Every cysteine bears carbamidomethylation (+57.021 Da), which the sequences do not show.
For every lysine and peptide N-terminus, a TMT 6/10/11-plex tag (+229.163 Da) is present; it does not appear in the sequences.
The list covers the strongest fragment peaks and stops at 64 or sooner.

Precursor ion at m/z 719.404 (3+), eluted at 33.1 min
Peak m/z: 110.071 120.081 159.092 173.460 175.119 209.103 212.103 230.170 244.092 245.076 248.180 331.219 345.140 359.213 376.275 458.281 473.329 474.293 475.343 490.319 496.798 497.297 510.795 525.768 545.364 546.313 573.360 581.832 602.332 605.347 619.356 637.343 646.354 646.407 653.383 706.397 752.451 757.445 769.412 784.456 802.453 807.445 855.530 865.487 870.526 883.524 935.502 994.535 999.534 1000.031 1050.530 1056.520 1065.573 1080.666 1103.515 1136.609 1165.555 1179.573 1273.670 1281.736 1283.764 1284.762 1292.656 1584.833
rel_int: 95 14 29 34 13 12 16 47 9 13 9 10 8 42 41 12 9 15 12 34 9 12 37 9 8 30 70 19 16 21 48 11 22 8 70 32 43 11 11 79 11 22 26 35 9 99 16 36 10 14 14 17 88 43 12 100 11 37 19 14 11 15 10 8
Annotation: 175.12 [y1+ +R] | 619.36 [y5+] | 865.49 [y7+ +FV] | 994.54 [y8+ +E] | 1065.57 [y9+ +A] | 1136.61 [y10+ +A] | 1273.67 [y11+ +H] | 637.34 [y11++] | 474.29 [b2+ +PF] | 573.36 [b3+ +V] | 784.46 [b5+ +PN] | 883.52 [b6+ +V] | 510.80 [b7++ +H] | 546.31 [b8++ +A] | 581.83 [b9++ +A] | 646.35 [b10++ +E] | 602.33 [y5-NH3+] | 545.36 [a3+] | 855.53 [a6+] | 209.10 [int. HA] | 212.10 [int. PN] | 110.07 [immonium H] | 120.08 [immonium F] | 230.17 [tag ion]
Proposed peptide: PFVPNVHAAEFVPSFLR
Estimated confidence: secure, 99%
Modified residues: only the fixed ones; Calculated mass: 2155.1781 Da; Intensity explained: 56%; Bonds covered: 10 of 16; Precursor neutral mass: 2155.190 Da

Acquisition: The material is from Homo sapiens. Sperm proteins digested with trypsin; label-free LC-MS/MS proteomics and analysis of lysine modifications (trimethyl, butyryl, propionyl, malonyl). Sample details: material: sperm from semen; clinical group: normal. Enzyme used for proteolysis: trypsin. Acquisition: HCD on Orbitrap Fusion.